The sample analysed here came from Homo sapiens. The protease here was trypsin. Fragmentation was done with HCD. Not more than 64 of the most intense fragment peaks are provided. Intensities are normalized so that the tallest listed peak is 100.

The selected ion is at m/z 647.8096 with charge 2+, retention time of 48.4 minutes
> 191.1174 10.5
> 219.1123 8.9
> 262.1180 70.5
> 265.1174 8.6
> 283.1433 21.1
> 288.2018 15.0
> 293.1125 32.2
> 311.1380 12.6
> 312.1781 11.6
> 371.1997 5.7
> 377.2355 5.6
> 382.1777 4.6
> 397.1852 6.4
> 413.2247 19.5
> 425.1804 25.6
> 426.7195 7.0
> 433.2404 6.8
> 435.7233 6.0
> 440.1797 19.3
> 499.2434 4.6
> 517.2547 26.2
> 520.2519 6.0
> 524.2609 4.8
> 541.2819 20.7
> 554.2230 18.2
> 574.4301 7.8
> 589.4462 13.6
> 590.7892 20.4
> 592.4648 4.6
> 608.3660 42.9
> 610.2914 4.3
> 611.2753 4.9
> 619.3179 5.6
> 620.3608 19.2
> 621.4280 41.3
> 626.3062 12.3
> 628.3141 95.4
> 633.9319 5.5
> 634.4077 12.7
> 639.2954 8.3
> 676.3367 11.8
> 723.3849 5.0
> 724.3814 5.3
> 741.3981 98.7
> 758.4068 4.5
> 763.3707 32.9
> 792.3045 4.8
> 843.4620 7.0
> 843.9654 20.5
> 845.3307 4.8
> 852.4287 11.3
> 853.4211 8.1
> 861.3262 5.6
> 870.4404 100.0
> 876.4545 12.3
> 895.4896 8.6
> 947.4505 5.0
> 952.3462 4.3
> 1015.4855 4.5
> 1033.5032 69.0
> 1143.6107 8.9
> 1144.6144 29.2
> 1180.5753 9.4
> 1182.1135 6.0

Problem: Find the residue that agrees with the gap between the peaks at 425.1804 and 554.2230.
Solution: Measured gap 129.0426 versus residue mass 129.0426: a match to glutamate (E).

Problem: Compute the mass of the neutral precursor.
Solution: 1293.605 Da, calculated as (m/z − 1.00728) × 2.

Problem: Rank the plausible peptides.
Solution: (carb)-AFYELSQTHR [confident]

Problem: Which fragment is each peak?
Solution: y2 = 312.1781; y3 = 413.2247; y4 = 541.2819; y5 = 628.3141; y6 = 741.3981; y6++ = 371.1997; y7 = 870.4404; y7++ = 435.7233; y8 = 1033.5032; y8++ = 517.2547; y9 = 1180.5753; y9++ = 590.7892; b2 = 262.1180; b3 = 425.1804; b4 = 554.2230; y4-NH3 = 524.2609; y6-H2O = 723.3849; y7-H2O = 852.4287; y7-NH3 = 853.4211; y7-H2O++ = 426.7195; y8-H2O = 1015.4855; a3 = 397.1852; precursor-NH3++ = 639.2954; int YE-CO = 265.1174; int FY-CO = 283.1433; int YE = 293.1125; int FY = 311.1380; int FYE = 440.1797